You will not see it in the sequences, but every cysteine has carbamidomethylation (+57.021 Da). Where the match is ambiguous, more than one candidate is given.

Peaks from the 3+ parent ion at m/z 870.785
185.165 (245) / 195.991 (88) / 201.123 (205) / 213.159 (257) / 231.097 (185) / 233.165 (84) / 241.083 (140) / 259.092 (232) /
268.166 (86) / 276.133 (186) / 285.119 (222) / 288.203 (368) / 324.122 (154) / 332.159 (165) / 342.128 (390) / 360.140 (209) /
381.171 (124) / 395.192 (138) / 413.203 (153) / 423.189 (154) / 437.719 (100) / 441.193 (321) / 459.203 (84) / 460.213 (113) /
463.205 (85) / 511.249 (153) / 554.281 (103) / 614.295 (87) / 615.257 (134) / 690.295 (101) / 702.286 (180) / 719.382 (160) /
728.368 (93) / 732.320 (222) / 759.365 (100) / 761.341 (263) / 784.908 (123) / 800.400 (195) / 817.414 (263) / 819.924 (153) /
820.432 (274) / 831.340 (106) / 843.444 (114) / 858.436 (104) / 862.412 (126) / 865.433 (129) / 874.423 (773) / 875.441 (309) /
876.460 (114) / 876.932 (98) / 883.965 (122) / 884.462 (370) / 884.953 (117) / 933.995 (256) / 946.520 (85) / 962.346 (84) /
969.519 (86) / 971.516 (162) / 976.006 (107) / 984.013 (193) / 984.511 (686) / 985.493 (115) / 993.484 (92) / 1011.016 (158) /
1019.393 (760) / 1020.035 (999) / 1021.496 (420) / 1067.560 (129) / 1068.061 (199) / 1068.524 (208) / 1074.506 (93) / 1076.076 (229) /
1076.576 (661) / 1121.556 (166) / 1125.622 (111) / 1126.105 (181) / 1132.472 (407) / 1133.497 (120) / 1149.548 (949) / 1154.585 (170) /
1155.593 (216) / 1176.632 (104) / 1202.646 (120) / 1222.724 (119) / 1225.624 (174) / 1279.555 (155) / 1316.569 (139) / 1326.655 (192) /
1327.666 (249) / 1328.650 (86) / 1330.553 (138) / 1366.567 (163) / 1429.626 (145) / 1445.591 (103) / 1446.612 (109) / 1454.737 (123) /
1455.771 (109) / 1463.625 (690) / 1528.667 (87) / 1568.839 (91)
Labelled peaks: [(288.20, "y2 +LR"), (817.41, "y7"), (1067.56, "y9 +HL"), (1154.59, "y10 +S"), (1225.62, "y11 +A"), (1326.66, "y12 +T"), (728.37, "y13 2+ +Q[Deamidated]"), (784.91, "y14 2+ +L"), (820.43, "y15 2+ +A"), (884.46, "y16 2+ +Q"), (934.00, "y17 2+ +V"), (984.51, "y18 2+ +T"), (1020.04, "y19 2+ +A"), (1076.58, "y20 2+ +L"), (1126.11, "y21 2+ +V"), (1176.63, "y22 2+ +T"), (259.09, "b2 +EE"), (360.14, "b3 +T"), (459.20, "b4 +V"), (843.44, "b8"), (971.52, "b9 +Q"), (800.40, "y7-NH3"), (875.44, "y16-H2O 2+"), (976.01, "y18-NH3 2+"), (1011.02, "y19-H2O 2+"), (1068.06, "y20-NH3 2+"), (241.08, "b2-H2O"), (342.13, "b3-H2O"), (441.19, "b4-H2O"), (554.28, "b5-H2O"), (231.10, "a2"), (1155.59, "y10 isotope"), (1327.67, "y12 isotope")]
Hits: {"EETVLATVQALQ[Deamidated]TASHLSQQADLR": 0.75, "EETVLATVQ[Deamidated]ALQTASHLSQQADLR": 0.15}
The peaks do not settle the modification site.
Precursor neutral mass: 2609.333 Da

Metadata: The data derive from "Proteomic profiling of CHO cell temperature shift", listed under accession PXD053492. Sample origin: Cricetulus griseus. Proteins were cut into peptides with trypsin. Spectra were recorded on Orbitrap Eclipse using HCD fragmentation.